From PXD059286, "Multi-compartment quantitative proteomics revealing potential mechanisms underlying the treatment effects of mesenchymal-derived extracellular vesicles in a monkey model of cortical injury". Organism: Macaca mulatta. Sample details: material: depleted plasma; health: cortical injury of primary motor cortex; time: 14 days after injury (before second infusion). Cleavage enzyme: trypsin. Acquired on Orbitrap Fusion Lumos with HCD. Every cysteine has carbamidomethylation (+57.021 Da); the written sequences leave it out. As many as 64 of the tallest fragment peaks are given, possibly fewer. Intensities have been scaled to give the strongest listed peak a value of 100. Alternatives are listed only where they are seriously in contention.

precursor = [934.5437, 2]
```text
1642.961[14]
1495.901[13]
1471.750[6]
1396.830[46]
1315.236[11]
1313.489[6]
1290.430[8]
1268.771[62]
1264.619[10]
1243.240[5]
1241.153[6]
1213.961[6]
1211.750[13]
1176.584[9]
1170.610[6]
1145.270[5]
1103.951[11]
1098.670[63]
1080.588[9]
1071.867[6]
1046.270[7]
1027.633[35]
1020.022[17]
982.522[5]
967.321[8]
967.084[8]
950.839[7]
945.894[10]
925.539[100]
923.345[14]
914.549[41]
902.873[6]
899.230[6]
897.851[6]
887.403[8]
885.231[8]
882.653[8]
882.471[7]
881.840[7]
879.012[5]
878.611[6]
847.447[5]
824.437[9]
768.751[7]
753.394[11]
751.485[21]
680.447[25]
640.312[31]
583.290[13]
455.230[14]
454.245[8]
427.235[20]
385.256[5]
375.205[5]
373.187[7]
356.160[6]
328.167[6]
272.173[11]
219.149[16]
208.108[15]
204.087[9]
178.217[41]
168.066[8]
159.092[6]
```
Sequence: QPFVQGLALYAPVVLPR, very strong
Elemental formula: C90H142N22O21 | Calculated mass: 1867.0720 Da | Protein match: Angiotensinogen (AGT, G7MFR4) | Protein's organism: Macaca mulatta | Stretches of unproven order: Q1-P2, P12-V14, P16-R17
What each peak is:
b2-H2O	208.108
y2	272.173
b3-NH3	356.160
b3	373.187
internal FVQ	375.205
y3	385.256
b4-H2O	454.245
b4-NH3	455.230
b5-NH3	583.290
b6-NH3	640.312
y6	680.447
y7	751.485
b7-NH3	753.394
b8-NH3	824.437
y8	914.549
precursor-H2O++	925.539
y9	1027.633
y10	1098.670
y11	1211.750
y12	1268.771
y13	1396.830
y14	1495.901
y15	1642.961